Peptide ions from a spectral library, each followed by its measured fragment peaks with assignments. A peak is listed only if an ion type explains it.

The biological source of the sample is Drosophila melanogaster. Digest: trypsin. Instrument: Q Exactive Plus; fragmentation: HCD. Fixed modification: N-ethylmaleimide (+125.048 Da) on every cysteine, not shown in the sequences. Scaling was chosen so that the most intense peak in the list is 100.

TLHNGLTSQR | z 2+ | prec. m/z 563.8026
84.045|12 (Q-NH3 immonium)
86.097|10 (L/I immonium)
101.071|11 (Q immonium)
110.072|51 (H immonium)
175.119|14 (y_1)
187.144|14 (a_2)
215.139|9 (b_2)
251.150|4 (int. LH)
252.109|14 (int. HN)
352.198|14 (b_3)
456.736|100 (y_8 2+)
491.261|5 (y_4)
513.277|10 (y_9 2+)
555.290|13 (p-NH3 2+)
661.362|23 (y_6)
775.406|33 (y_7)
912.468|11 (y_8)
Assignment confidence: 0.99

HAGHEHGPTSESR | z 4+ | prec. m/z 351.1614
102.056|14 (E immonium)
110.072|43 (H immonium)
127.087|4 (int. GP-CO)
155.082|5 (int. GP)
158.093|5 (y_1-NH3)
175.119|15 (y_1)
187.095|8 (y_3-H2O 2+)
189.087|6 (int. TS)
195.088|6 (int. GH)
209.103|13 (b_2)
223.767|6 (b_6 3+)
242.774|7 (b_7 3+)
245.125|5 (y_2-NH3)
262.151|59 (y_2)
266.127|8 (b_3)
308.807|4 (b_9 3+)
324.130|5 (int. GHE)
326.143|6 (b_6-H2O 2+)
335.147|18 (b_6 2+)
354.651|4 (b_7-H2O 2+)
363.657|100 (b_7 2+)
373.183|11 (y_3-H2O)
375.189|5 (a_4)
391.194|26 (y_3)
403.184|7 (b_4)
412.184|4 (b_8 2+)
453.702|14 (b_9-H2O 2+)
460.215|7 (y_4-H2O)
462.706|4 (b_9 2+)
478.226|37 (y_4)
532.227|5 (b_5)
561.265|5 (y_5-H2O)
579.275|8 (y_5)
Assignment confidence: 0.99

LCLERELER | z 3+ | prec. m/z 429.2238
102.055|2 (E immonium)
158.093|2 (y_1-NH3)
175.119|15 (y_1)
243.134|2 (int. LE)
314.153|13 (a_2)
342.149|3 (b_2)
351.699|4 (y_5 2+)
416.220|8 (y_6 2+)
417.245|2 (y_3)
472.762|52 (y_7 2+)
578.279|3 (y_8-NH3 2+)
586.791|100 (y_8 2+)
685.366|2 (y_5-NH3)
814.406|3 (y_6-NH3)
Assignment confidence: 0.99

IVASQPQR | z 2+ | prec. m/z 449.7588
70.066|6 (P immonium)
72.082|49 (V immonium)
84.045|2 (Q-NH3 immonium)
86.097|100 (L/I immonium)
101.071|7 (Q immonium)
112.087|2 (R-NH3 immonium)
159.076|3 (int. AS)
171.113|3 (int. VA)
175.119|9 (y_1)
185.165|99 (a_2)
213.160|46 (b_2)
226.119|5 (int. QP)
284.197|7 (b_3)
383.203|4 (y_3-NH3)
384.211|2 (y_7-H2O 2+)
400.231|17 (y_3)
528.290|4 (y_4)
615.321|19 (y_5)
668.349|3 (y_6-H2O)
686.359|96 (y_6)
785.428|11 (y_7)
Assignment confidence: 0.99